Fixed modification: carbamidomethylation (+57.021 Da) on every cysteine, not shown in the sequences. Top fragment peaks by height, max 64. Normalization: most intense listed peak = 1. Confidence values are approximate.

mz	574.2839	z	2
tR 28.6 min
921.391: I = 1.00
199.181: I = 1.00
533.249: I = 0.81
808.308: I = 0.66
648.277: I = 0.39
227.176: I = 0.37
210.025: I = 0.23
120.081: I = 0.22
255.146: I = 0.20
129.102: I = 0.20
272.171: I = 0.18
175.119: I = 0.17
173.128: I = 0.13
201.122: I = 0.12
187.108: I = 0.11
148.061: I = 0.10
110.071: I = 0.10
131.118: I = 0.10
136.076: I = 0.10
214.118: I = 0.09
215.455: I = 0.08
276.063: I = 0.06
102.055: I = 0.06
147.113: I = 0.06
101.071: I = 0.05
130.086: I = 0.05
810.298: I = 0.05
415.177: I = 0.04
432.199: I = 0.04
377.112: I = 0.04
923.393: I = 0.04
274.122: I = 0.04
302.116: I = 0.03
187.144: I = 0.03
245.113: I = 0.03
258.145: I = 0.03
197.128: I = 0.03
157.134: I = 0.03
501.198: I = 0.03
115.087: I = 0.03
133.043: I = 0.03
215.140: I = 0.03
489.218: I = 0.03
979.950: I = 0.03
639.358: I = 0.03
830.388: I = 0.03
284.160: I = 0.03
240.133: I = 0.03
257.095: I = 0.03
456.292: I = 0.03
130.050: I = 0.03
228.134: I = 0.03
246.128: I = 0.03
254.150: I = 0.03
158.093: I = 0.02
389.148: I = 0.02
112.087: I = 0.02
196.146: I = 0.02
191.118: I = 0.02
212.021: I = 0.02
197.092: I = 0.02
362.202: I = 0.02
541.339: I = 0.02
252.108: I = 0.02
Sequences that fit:
#1 IILCDTCPR - secure, 99%
Elemental formula: C47H82N14O15S2 | Measured neutral mass: 1146.553 Da | Cleavage: one end was not made by the enzyme | Stretches of unproven order: none
Fragment assignments: [(112.087, "R-NH3 immonium"), (133.043, "C(cam) immonium"), (158.093, "y1-NH3+"), (175.119, "y1+"), (199.181, "a2+"), (227.176, "b2+"), (246.128, "int LC-CO"), (255.146, "y2-NH3+"), (272.171, "y2+"), (274.122, "int LC"), (276.063, "int CD"), (377.112, "int CDT"), (389.148, "int LCD"), (415.177, "y3-NH3+"), (432.199, "y3+"), (533.249, "y4+"), (648.277, "y5+"), (808.308, "y6+"), (921.391, "y7+")]

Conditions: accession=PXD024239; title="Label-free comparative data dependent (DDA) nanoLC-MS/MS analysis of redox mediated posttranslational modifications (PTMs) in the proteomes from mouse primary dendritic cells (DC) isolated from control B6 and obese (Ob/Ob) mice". The analysed material came from Mus musculus. Digestion protease: trypsin. Data were collected on Q Exactive HF.